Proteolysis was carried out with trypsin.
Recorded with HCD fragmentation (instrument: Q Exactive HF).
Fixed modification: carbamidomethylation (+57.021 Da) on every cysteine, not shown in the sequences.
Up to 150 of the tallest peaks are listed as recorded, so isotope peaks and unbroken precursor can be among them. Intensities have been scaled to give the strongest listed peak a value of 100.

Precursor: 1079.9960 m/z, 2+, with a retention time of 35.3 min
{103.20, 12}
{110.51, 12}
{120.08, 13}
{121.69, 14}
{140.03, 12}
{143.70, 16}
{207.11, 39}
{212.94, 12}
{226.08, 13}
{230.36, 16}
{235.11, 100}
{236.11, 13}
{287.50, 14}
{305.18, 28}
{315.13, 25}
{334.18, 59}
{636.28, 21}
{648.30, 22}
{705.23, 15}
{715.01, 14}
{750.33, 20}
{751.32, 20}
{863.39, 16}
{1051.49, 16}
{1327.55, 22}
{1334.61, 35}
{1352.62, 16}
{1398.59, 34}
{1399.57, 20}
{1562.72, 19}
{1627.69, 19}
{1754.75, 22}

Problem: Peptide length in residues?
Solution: Residues: 21.

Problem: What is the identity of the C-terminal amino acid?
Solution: The residue is lysine (K).

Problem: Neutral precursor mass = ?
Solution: The value is 2157.977 Da, the product of (m/z − 1.00728) and 2.

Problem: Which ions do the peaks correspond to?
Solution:
y3 +GTK 305.18
y6 +SDE 636.28
y7 +N 750.33
y10 +STL 1051.49
y12 +EM(+15.99) 1327.55
y13 +A 1398.59
y17 1754.75
b2 +SF 235.11
b3 +V 334.18
b7 648.30
y13-CH4SO 1334.61
y15-CH4SO 1562.72
a2 207.11
internal-AGAD 315.13
imm(F) 120.08
b2 13C 236.11

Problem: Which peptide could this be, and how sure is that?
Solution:
1) SFVAGADIAEM(+15.99)STLNSDEGTK (0.99)

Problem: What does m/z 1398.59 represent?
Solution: At m/z 1398.59 the ion is y13, which denotes the last 13 residues (AEMSTLNSDEGTK), charge 1+.

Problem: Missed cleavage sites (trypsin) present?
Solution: Missed sites: 0.